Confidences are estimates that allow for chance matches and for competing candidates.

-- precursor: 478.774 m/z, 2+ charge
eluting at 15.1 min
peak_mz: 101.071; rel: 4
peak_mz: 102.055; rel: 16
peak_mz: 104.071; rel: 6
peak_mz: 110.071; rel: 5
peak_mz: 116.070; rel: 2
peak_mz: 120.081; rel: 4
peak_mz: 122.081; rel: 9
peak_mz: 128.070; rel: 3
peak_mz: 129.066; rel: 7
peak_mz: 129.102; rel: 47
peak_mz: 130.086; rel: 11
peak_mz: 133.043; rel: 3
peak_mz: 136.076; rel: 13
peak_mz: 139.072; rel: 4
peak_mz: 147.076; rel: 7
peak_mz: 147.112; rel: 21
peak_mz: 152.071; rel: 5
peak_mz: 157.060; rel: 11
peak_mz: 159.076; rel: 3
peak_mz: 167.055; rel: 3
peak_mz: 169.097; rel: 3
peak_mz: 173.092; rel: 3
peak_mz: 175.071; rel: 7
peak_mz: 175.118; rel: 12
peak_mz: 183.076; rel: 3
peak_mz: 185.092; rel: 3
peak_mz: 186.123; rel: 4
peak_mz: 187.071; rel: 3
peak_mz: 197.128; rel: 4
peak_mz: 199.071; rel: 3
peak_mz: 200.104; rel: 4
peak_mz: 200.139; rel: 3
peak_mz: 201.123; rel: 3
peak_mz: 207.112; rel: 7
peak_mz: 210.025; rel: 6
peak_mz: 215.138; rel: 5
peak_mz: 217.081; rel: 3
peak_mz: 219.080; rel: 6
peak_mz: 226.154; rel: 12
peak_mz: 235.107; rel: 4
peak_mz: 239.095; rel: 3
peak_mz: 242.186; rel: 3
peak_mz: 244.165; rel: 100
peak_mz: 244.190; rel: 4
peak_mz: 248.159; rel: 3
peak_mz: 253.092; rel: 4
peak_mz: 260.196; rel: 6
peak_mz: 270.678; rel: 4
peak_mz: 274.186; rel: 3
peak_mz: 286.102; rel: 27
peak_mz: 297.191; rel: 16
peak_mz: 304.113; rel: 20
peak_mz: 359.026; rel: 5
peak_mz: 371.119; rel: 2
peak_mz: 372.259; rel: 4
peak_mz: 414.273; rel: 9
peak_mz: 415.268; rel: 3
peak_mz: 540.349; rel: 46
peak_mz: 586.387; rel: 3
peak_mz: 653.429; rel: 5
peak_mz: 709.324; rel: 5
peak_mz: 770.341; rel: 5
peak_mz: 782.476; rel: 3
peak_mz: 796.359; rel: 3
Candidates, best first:
#1 SSEIPAKPK: 99%
Monoisotopic mass: 955.5338 Da
Bond coverage: 6 of 8
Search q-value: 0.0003
Ions assigned: 102.055: Imm-E, 129.102: y1-H2O, 130.086: y1-NH3, 147.076: a2, 147.112: y1, 157.060: b2-H2O, 169.097: internal-PA, 175.071: b2, 199.071: internal-SE-H2O, 200.139: internal-AK, 217.081: internal-SE, 226.154: y2-H2O, 244.165: y2, 270.678: y5^2+, 286.102: b3-H2O, 297.191: internal-PAK, 304.113: b3, 372.259: y3, 540.349: y5, 653.429: y6, 782.476: y7

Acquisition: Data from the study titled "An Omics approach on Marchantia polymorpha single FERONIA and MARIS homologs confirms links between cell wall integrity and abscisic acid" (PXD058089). Origin (species): Marchantia polymorpha. Sample conditions: run type: fraction series; material: thallus with rhizoids; pooled conditions: Tak-1, Tak-2, Mpfer-1, Mpmri-1; extract: strong cation exchange fractionation; fraction: SCX fraction 6. Protein cleavage by trypsin. Acquired on Q Exactive Plus with HCD.